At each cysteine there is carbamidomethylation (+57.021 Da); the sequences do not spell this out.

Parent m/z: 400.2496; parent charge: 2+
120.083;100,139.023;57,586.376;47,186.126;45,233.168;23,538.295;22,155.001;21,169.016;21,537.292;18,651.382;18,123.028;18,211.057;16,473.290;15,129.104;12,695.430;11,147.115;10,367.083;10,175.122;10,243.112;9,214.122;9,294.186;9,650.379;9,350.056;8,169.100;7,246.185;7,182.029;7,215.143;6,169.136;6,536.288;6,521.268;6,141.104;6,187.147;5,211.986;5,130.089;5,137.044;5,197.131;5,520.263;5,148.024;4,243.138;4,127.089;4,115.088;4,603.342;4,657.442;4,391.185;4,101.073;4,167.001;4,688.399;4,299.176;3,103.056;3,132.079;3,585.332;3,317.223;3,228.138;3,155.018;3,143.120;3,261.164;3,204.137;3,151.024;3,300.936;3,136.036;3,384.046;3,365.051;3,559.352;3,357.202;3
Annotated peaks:
- 175.122: y1
- 473.290: y4
- 586.376: y5
- 214.122: b2
- 186.126: a2
Candidates, best first:
1. NVLNAIR	highly likely, 85%
2. something else	less likely, 15%
Mods: none | Elemental formula: C34H62N12O10 | Precursor error: +16.8 ppm | Bonds covered: 3 of 6 | Source protein: Carbamoyl phosphate synthase large chain (carB, A0A7Z8G4P0) | Residues: 995-1001 | Taxon: Carnobacterium divergens | Order not fixed by the main ion series: N1-V2, N4-I6

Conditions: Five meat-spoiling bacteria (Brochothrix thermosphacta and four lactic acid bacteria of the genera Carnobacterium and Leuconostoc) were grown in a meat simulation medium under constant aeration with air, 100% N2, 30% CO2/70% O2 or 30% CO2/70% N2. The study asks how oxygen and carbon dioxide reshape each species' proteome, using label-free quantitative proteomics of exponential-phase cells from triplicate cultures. Sample details: material: bacterial cells; medium: meat simulation medium; time: exponential growth phase. The proteins had been digested by trypsin. The spectra come from Q Exactive HF-X, and fragmentation was by HCD.